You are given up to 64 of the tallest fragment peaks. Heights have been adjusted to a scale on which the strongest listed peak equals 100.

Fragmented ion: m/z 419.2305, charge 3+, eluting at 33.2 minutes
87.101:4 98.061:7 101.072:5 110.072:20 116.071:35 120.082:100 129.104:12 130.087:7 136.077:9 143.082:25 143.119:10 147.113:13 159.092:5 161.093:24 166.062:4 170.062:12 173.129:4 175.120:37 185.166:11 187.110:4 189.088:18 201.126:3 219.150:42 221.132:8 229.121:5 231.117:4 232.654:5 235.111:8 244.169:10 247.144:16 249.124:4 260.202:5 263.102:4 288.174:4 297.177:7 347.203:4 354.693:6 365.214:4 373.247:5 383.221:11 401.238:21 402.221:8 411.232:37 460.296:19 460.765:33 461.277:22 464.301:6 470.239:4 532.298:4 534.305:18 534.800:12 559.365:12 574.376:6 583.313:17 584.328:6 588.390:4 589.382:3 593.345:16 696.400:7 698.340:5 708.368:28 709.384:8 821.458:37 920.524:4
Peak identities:
immonium F: 120.082
a2: 161.093
y1: 175.120
b2: 189.088
internal LD-CO: 201.126
internal FV-CO: 219.150
internal TF-CO: 221.132
internal LD: 229.121
internal TF-H2O: 231.117
y3++: 232.654
internal FV: 247.144
internal TF: 249.124
y4-H2O++: 288.174
y4++: 297.177
y5++: 354.693
y6-H2O++: 402.221
y6++: 411.232
y7++: 460.765
internal TFVL: 461.277
y3: 464.301
y8++: 534.305
y4: 593.345
y5: 708.368
y6: 821.458
y7: 920.524
Top hit: STFVLDEFK[Methyl]R
Confidence: 0.90
Alternatives: none close
PTMs: methylation on K9; Error: +7.0 ppm; Matched intensity: 57%; Protein: Elongation factor 1-gamma (EEF1G, P26641); Protein's organism: Homo sapiens; Measured neutral mass: 1254.670 Da

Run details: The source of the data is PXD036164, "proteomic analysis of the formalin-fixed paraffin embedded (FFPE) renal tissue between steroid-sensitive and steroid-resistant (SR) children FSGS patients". The biological material was derived from Homo sapiens. Proteins were cut into peptides with trypsin. Spectra were acquired by HCD fragmentation; the instrument was Q Exactive HF.